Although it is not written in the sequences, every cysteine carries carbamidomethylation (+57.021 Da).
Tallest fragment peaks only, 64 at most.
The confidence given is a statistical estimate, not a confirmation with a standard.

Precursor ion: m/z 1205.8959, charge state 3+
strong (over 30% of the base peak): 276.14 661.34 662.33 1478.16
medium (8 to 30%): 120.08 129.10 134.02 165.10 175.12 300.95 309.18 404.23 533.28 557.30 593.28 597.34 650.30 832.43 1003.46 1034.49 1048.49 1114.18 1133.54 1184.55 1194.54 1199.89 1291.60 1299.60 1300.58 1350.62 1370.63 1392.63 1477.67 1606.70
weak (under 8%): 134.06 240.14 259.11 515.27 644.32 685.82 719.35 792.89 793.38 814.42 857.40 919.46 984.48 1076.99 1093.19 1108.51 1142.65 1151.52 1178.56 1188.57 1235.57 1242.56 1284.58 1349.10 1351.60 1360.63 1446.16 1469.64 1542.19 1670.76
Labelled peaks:
immonium F: 120.08
y1: 175.12
b2-NH3: 259.11
b2: 276.14
b3: 404.23
b4-H2O: 515.27
b4: 533.28
y10++: 593.28
y5-CH4SO: 597.34
b5-H2O: 644.32
y12++: 650.30
y5: 661.34
b5: 662.33
y13++: 685.82
b6: 719.35
y15++: 792.89
y15++ isotope: 793.38
b7-H2O: 814.42
b7: 832.43
y16++: 857.40
b8: 919.46
y18++: 1003.46
b9: 1034.49
y9: 1048.49
y19++: 1076.99
y30+++: 1114.18
y20++: 1133.54
b21-H2O++: 1178.56
parent-CH4SO+++: 1184.55
parent-H2O+++: 1199.89
b11: 1235.57
y11: 1242.56
b23++: 1284.58
y23++: 1291.60
y12: 1299.60
y24++: 1349.10
b12: 1350.62
y25-CH4SO++: 1360.63
y13: 1370.63
y25++: 1392.63
b27-NH3++: 1469.64
y27++: 1477.67
b27++: 1478.16
y28++: 1542.19
y29++: 1606.70
y30++: 1670.76
Proposed sequence: FQKEEGISDSNDLFYEETLAGGHGTNDPEM[+15.9949]LR (confidence 0.99)
Modified residues: oxidation on M30
Molecular formula: C154H231N41O58S
Theoretical neutral mass: 3614.6107 Da
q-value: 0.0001
Precursor neutral mass: 3614.666 Da
Order not fixed by the main ion series: F1-Q2, S10-N11, Y15-E16, T18-L19, G24-D27, P28-L31

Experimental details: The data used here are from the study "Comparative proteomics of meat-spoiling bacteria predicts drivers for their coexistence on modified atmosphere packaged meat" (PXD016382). The sample: material: bacterial cells; medium: meat simulation medium; time: exponential growth phase. For digestion, trypsin was used. Precursors were fragmented using HCD; instrument: Q Exactive HF-X.